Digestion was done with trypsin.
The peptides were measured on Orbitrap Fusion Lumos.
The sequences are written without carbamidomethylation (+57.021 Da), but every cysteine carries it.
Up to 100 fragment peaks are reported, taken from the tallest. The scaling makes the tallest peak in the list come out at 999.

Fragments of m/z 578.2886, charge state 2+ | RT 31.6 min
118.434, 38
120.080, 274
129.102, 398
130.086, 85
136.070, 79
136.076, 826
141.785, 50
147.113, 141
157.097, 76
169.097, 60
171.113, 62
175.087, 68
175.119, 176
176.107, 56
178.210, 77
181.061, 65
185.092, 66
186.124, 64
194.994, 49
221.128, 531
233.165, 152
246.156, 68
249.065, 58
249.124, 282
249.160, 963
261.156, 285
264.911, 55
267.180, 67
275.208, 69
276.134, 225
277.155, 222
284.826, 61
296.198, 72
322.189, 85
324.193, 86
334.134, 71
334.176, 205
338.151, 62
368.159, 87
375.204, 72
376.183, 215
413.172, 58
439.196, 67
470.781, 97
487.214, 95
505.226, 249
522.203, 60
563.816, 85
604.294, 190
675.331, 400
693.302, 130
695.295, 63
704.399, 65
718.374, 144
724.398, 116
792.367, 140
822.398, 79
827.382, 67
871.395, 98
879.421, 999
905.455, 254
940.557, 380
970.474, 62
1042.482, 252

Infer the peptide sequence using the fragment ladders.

The precursor, m/z 578.2886 with charge state 2+, has neutral mass 1154.563 Da.

The y ions, taken from the C-terminus, build up from water plus a proton (19.018):
y1 147.113: +128.095 = K
y2 261.156: +114.043 = N
y3 376.183: +115.027 = D
y4 505.226: +129.043 = E
y5 604.294: +99.068 = V
y6 675.331: +71.037 = A
y7 822.398: +147.067 = F
y8 879.421: +57.023 = G
y9 1042.482: +163.061 = Y
Taking the last y ion from MH+ leaves 113.09 = L/I

In the b series, reading runs from the N-terminus and begins at a proton (1.007):
b2 277.155: +276.148 = a mass that would fit L/I + Y
b3 334.176: +57.021 = G

Record: peptide LYGFAVEDNK, matched; mass 1154.561 Da, calculated. The mass differences alone cannot distinguish L from I.

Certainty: 0.99
Assignments:
147.113	y1
261.156	y2
376.183	y3
505.226	y4
604.294	y5
675.331	y6
822.398	y7
879.421	y8
1042.482	y9
277.155	b2
334.176	b3
129.102	y1-H2O
130.086	y1-NH3
487.214	y4-H2O
249.160	a2
171.113	int. AV
276.134	int. GFA
368.159	int. YGF
375.204	int. GFAV
439.196	int. YGFA
120.080	immonium F
136.076	immonium Y